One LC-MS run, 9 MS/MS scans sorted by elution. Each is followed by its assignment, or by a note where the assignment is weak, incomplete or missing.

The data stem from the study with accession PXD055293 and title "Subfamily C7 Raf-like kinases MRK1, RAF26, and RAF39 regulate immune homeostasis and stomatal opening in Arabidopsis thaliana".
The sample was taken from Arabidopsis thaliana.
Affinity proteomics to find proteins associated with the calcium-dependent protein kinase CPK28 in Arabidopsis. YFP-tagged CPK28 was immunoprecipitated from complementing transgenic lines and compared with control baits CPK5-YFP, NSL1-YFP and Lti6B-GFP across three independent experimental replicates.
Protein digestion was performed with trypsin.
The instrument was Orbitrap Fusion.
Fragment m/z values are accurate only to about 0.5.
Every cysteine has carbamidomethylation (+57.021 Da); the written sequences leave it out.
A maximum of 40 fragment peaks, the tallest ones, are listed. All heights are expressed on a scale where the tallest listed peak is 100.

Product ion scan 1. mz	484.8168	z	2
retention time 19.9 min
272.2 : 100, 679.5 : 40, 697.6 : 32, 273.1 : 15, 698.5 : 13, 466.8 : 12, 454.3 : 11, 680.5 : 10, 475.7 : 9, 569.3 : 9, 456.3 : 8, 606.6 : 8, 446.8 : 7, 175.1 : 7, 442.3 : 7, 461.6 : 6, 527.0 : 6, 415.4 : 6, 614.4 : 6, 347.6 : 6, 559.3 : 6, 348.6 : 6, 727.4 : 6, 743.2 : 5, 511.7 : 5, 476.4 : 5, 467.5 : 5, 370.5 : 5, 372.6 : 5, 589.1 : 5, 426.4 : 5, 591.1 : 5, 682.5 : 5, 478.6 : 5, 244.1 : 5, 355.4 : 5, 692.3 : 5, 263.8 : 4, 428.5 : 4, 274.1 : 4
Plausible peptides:
1. KLLVKDPR	0.70
2. something else	0.30
Peak assignments: 175.1 [y1], 272.2 [y2], 454.3 [b4], 475.7 [precursor-18^2], 614.4 [y5], 679.5 [b6-18], 680.5 [b6-18 iso1], 697.6 [b6], 698.5 [b6 iso1], 727.4 [y6]

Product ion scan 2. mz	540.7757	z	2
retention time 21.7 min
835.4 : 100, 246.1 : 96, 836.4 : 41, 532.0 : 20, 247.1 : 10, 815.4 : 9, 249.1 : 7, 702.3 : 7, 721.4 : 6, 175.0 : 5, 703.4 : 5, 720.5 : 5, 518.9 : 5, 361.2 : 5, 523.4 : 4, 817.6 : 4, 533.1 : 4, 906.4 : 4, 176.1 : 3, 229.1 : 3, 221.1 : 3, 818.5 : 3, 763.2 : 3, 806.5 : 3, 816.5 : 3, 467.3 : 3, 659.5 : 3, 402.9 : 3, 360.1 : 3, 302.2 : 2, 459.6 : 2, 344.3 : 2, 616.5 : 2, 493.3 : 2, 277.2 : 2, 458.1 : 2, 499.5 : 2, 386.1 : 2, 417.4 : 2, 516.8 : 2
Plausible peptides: unknown

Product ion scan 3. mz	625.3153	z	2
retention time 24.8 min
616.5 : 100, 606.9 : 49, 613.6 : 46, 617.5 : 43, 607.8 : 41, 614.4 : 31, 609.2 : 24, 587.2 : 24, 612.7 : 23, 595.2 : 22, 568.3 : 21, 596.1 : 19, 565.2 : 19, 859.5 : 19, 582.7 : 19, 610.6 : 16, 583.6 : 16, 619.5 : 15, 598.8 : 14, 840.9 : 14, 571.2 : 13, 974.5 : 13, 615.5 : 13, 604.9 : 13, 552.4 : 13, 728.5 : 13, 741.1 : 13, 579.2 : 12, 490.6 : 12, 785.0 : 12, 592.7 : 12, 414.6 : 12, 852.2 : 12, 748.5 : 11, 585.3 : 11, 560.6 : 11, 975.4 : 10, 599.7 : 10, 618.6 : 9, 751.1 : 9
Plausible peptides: no confident match

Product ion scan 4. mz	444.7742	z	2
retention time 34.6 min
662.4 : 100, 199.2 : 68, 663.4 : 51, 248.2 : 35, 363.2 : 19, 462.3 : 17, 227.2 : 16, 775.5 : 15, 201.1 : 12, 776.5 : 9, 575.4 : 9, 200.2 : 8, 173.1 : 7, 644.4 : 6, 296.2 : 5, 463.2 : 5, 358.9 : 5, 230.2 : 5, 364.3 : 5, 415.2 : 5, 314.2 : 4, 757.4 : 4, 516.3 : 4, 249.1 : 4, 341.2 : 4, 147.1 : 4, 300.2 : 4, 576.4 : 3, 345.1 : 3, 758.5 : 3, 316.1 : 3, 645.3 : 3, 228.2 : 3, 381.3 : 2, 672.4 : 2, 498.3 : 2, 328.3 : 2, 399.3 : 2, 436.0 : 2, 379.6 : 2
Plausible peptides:
1. LLSLVDTK	0.99
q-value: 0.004
Stretches of unproven order: none
Peak assignments: 147.1 [y1], 199.2 [a2], 227.2 [b2], 230.2 [y2-18], 248.2 [y2], 296.2 [b3-18], 314.2 [b3], 345.1 [y3-18], 363.2 [y3], 364.3 [y3 iso1], 462.3 [y4], 463.2 [y4 iso1], 575.4 [y5], 576.4 [y5 iso1], 644.4 [y6-18], 662.4 [y6], 663.4 [y6 iso1], 757.4 [y7-18], 775.5 [y7], 776.5 [y7 iso1]

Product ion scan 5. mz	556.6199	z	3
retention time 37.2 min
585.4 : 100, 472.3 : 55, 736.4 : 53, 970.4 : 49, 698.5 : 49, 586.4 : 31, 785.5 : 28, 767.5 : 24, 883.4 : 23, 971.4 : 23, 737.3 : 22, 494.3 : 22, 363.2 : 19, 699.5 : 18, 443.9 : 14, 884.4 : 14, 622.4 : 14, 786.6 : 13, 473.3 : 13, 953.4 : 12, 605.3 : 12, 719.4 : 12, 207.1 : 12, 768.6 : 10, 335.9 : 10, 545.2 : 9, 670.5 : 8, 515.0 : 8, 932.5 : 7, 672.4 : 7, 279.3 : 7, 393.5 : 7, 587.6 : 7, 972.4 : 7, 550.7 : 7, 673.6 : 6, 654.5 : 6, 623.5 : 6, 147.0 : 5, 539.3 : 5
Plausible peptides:
1. LRSDILSFNQMSEK	0.99
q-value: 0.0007
Stretches of unproven order: L1-D4, S12-E13
Peak assignments: 147.0 [y1], 363.2 [y3], 393.5 [b7^2], 472.3 [b4], 473.3 [b4 iso1], 494.3 [y4], 515.0 [b9-18^2], 550.7 [precursor-18^3], 585.4 [b5], 586.4 [b5 iso1], 605.3 [y5-17], 622.4 [y5], 623.5 [y5 iso1], 670.5 [a6], 698.5 [b6], 699.5 [b6 iso1], 719.4 [y6-17], 736.4 [y6], 737.3 [y6 iso1], 767.5 [b7-18], 768.6 [b7-18 iso1], 785.5 [b7], 786.6 [b7 iso1], 883.4 [y7], 884.4 [y7 iso1], 932.5 [b8], 953.4 [y8-17], 970.4 [y8], 971.4 [y8 iso1]

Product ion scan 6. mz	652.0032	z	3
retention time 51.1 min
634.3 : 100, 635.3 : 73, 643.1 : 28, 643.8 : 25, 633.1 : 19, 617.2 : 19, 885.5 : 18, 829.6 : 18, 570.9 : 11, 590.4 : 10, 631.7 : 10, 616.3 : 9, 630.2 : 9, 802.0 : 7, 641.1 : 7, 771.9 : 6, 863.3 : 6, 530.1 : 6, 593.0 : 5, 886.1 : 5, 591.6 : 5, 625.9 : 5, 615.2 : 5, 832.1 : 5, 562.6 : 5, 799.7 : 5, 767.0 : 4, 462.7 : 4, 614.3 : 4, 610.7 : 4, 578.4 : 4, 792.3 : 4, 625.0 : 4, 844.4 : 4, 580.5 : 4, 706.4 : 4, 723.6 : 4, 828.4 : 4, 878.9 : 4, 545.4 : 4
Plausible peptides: no confident match

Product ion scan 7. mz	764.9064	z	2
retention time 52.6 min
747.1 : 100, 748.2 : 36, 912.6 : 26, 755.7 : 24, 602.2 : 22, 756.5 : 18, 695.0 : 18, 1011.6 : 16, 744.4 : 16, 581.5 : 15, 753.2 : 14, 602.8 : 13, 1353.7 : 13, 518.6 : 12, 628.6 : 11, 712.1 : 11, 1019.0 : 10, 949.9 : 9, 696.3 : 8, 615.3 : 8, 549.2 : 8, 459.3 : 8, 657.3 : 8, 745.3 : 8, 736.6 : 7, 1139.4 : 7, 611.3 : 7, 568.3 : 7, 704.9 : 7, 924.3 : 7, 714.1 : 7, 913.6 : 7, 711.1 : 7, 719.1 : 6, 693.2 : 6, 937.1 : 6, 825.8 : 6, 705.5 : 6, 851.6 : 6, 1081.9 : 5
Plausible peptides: unidentified

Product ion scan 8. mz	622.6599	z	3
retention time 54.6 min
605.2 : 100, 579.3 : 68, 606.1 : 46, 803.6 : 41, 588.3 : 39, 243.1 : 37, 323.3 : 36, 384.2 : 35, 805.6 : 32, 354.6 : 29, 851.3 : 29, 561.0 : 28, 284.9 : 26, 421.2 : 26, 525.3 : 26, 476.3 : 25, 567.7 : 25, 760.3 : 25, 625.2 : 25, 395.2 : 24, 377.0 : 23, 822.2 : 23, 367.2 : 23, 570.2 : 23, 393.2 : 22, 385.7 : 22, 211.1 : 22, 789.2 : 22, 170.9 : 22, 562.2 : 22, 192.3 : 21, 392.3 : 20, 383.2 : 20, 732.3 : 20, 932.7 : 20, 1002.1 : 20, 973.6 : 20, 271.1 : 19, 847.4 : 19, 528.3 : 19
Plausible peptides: no confident match

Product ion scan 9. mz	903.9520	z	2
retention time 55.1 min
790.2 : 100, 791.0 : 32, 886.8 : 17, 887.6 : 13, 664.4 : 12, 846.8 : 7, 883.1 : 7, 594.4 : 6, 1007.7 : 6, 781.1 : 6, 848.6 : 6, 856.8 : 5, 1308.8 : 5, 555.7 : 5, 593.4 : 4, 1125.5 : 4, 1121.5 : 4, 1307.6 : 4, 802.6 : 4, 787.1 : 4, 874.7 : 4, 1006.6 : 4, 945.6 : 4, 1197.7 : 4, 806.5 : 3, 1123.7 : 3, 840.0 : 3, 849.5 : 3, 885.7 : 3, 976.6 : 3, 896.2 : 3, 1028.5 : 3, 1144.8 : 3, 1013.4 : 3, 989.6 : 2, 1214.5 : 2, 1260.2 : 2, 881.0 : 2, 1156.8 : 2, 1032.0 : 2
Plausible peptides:
1. EVPSSWDSAALAGFIEK	0.90
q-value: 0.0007
Stretches of unproven order: E1-V2, P3-S5, S8-A9, A10-L11, G13-K17
Peak assignments: 593.4 [y5], 664.4 [y6], 790.2 [y15^2], 848.6 [y8], 849.5 [y8 iso1], 989.6 [y10-17], 1006.6 [y10], 1121.5 [y11], 1125.5 [b11-18], 1214.5 [b12], 1307.6 [y12]